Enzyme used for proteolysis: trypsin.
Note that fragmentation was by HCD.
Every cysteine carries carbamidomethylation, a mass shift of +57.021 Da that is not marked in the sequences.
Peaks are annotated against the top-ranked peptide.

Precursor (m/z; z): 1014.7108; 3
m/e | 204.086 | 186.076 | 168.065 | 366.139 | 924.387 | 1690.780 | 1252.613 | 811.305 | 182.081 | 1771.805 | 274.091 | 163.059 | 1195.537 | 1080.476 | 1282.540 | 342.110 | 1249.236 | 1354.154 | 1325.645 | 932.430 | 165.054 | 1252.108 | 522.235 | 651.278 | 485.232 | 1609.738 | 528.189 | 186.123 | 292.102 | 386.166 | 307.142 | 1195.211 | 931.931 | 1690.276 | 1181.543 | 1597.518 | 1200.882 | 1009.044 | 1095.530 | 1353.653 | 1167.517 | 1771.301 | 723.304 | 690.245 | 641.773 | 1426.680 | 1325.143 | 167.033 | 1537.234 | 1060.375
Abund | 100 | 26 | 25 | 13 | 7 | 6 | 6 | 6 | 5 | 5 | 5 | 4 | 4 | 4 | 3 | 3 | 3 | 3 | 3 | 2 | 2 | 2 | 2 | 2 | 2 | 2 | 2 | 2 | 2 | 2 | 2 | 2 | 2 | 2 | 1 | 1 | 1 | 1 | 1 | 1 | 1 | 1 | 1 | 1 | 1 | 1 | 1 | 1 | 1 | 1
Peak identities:
307.142,y2 +CK
522.235,y4 +NT
651.278,y5 +E
811.305,y6 +C
924.387,y7 +I
1080.476,y9 +GV
1167.517,y10 +S
1282.540,y11 +N[+0.9840]
641.773,y11(2+)
723.304,y12(2+) +Y
386.166,b4
485.232,b5 +V
1597.518,b14
186.123,a2
1009.044,parent-17(3+)
Candidates, best first:
  VNDGVCDCCDGTDEYN[+0.9840]SGVICENTCK - 90%
Modifications: deamidation on N16
Molecular formula: C116H180N34O52S5
Calculated monoisotopic mass: 3041.1089 Da
Mass error: +0.5 ppm
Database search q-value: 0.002
Stretches of unproven order: V1-G4, C6-E14, G18-V19, N23-T24, C25-K26